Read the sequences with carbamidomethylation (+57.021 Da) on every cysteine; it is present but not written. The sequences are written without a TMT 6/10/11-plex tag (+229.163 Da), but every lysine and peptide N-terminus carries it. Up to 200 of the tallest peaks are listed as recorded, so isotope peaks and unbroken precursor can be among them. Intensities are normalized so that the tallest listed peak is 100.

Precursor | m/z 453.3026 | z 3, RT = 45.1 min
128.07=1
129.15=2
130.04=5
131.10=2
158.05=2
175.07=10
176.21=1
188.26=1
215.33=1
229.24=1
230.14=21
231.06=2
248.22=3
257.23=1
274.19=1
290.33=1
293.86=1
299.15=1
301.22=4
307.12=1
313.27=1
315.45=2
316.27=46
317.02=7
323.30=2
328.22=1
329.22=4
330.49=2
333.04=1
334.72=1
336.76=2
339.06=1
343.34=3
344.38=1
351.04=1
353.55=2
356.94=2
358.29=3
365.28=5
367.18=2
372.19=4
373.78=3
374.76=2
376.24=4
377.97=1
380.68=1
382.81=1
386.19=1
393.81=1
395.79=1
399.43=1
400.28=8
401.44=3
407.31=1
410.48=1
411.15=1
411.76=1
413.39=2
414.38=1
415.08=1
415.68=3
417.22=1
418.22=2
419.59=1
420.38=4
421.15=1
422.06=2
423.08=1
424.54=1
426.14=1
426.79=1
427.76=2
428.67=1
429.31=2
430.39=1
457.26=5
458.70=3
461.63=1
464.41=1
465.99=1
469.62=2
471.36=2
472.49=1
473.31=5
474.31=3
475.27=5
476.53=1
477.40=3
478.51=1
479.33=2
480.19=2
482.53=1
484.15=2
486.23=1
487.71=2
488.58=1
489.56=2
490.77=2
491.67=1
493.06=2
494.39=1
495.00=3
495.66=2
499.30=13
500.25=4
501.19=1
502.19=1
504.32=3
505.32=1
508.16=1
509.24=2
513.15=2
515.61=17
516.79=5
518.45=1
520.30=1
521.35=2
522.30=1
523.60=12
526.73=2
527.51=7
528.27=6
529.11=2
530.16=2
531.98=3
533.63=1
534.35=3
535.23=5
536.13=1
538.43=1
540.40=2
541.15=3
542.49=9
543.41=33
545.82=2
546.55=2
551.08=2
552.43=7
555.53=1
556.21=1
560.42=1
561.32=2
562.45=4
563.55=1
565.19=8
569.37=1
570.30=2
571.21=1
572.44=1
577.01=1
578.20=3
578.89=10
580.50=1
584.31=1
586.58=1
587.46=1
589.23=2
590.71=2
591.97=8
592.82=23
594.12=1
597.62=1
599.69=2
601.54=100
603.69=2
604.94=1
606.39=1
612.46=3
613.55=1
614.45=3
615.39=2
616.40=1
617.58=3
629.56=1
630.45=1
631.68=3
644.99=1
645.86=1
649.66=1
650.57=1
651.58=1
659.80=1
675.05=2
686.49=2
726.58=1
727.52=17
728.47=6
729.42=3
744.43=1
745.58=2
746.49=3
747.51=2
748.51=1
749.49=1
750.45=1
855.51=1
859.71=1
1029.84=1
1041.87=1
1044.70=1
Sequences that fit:
1) VAVLDKVR - 0.99
PTMs: only the fixed ones | Calculated monoisotopic mass: 1356.8859 Da | Error: +0.1 ppm | Explained intensity: 23% | Backbone bonds with an ion: 6 of 7 | Protein's organism: Pelagomonas calceolata | Measured neutral mass: 1356.886 Da | Order taken from the database: K6-V7
Peak assignments:
mz,ion
175.07,y1
301.22,a1
316.27,y3++
329.22,b1
373.78,y4++
400.28,b2
401.44,b2 iso1
499.30,b3
500.25,b3 iso1
515.61,y7++
592.82,b7++
612.46,b4
613.55,b4 iso1
727.52,b5
746.49,y4
747.51,y4 iso1

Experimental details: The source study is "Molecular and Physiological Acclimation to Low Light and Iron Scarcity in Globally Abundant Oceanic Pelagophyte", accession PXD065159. Sample origin: Pelagomonas calceolata. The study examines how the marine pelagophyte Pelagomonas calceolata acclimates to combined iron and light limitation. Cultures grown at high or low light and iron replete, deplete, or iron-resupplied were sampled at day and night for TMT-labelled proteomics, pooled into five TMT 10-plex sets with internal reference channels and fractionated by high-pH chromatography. Sample conditions: strain: CCMP1756; material: cells; medium: Aquil synthetic seawater; mixed conditions: iron replete, deplete and resupply at high and low light, day and night, plus pooled reference; fraction: 9. The sample was digested using trypsin. The instrument in this experiment was LTQ Orbitrap Velos; ions were fragmented by CID. Fragment masses are of low resolution, good to about 0.5 m/z.